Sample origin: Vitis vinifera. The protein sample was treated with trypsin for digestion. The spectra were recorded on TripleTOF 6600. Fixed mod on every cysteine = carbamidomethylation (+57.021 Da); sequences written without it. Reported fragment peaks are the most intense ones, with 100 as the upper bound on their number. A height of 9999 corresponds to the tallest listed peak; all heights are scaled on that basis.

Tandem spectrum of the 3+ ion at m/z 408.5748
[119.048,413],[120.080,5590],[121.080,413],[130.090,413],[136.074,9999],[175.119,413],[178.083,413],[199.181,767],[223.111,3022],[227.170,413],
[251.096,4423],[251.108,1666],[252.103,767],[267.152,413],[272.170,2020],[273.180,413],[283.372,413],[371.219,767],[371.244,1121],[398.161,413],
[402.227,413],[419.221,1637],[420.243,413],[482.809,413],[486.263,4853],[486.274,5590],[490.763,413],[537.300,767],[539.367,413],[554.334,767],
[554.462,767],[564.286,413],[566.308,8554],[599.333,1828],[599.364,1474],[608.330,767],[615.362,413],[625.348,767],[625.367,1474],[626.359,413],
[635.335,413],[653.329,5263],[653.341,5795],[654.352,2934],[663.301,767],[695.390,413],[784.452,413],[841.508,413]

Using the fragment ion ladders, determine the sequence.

In neutral form, the 3+ precursor at m/z 408.5748 has a mass of 1222.703 Da.

y ladder as read from the C-terminus, with water plus a proton (19.018) as the base:
y1 175.119: +156.101 = R
y2 272.170: +97.051 = P
y3 371.244: +99.074 = V
y4 486.263: +115.019 = D
y5 599.364: +113.101 = L/I
y7 784.452: +185.088 = a gap consistent with A + N, or G + Q
Interval from the last y ion to the full peptide (MH+): 439.26 = residues left unassigned

Stepping through the b ions from the N-terminus, beginning from a proton (1.007):
b2 227.170: +226.163 = tentatively L/I + L/I
b(n) 554.334: +327.164 = residues left unassigned
b(n) 625.367: +71.033 = A

The complement of y 784.452 lies 213.10 from b 227.170: a gap consistent with N + V
The complement of y 784.452 lies 114.07 from b 554.334: N

Combined: {226.163}{213.10}NALDVPR. These steps give only the mass of each gap. Any L could be I.

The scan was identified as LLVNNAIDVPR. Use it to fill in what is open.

LL accounts for the 226.163 gap (calc. 226.168).
VN accounts for the 213.10 gap (calc. 213.111).
Whole peptide: calculated 1222.703 Da, measured 1222.703.

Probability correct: 0.99
Identified fragments: y(6)-NH3 (653.341) | y(4) (486.263) | y(6)-NH3 M+1 (654.352) | y(2) (272.170) | y(5) (599.364) | b(6) (625.367) | y(3) (371.244) | a(2) (199.181) | b(5)-NH3 (537.300) | b(5) (554.334) | b(6)-NH3 (608.330) | y(1) (175.119) | b(2) (227.170) | y(9)-NH3++ (490.763) | y(7) (784.452)